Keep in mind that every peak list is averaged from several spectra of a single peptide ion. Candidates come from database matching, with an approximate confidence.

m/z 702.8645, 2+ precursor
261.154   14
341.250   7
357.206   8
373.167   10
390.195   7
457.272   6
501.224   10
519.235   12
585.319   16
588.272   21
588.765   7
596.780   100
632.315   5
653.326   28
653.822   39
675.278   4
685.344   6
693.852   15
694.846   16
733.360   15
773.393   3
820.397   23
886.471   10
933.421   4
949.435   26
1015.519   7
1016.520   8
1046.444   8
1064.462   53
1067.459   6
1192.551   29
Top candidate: VLKDESTLEENK, probability 0.99
Theoretical neutral mass: 1403.7144 Da
Cleavages seen: 10 of 11
Stretches of unproven order: N11-K12
Fragment ions: 261.154 is y2, 341.250 is b3, 357.206 is internal LKD, 373.167 is y3-NH3, 390.195 is y3, 501.224 is y4-H2O, 519.235 is y4, 585.319 is b5, 588.272 is y10-NH3++, 588.765 is y10-NH3++ 13C, 596.780 is y10++, 632.315 is y5, 653.326 is y11++, 653.822 is y11++ 13C, 693.852 is precursor-H2O++, 733.360 is y6, 773.393 is b7, 820.397 is y7, 886.471 is b8, 949.435 is y8, 1015.519 is b9, 1016.520 is b9 13C, 1046.444 is y9-H2O, 1064.462 is y9, 1192.551 is y10

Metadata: This sample is of Zea mays origin. Precursor fragmentation: CID.